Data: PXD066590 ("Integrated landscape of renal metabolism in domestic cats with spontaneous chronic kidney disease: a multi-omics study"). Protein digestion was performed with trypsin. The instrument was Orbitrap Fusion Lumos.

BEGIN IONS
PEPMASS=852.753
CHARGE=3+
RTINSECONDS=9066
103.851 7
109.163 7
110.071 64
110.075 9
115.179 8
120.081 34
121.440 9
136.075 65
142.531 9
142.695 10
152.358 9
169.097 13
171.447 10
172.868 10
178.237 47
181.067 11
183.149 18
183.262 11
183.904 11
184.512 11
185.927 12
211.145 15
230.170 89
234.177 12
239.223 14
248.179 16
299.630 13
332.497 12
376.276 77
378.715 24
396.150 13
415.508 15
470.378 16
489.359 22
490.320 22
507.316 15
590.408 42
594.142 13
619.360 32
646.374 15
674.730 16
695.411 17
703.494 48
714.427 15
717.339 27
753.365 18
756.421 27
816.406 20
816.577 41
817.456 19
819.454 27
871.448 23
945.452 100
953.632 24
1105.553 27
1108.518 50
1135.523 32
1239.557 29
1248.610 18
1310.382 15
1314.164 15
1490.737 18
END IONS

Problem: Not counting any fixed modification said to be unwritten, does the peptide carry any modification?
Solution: Yes, the peptide bears a TMT 6/10/11-plex tag on the N-terminus and a TMT 6/10/11-plex tag on K17.

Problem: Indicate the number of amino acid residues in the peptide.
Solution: The peptide is 17 residues long.

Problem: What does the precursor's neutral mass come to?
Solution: By the relation M = (m/z − 1.00728) × 3, M is 2555.237 Da.

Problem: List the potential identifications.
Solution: [+229.1629]-WGDEVEYMLVSFDHENK[+229.1629] (99%)

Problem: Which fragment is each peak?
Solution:
  110.07 Imm-H
  120.08 Imm-F
  136.08 Imm-Y
  230.17 tag ion
  376.28 y1
  378.72 y4²⁺
  490.32 y2
  619.36 y3
  717.34 b4
  756.42 y4
  816.41 b5
  871.45 y5
  945.45 b6
  1105.55 y7
  1108.52 b7
  1239.56 b8

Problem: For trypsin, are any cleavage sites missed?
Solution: None present.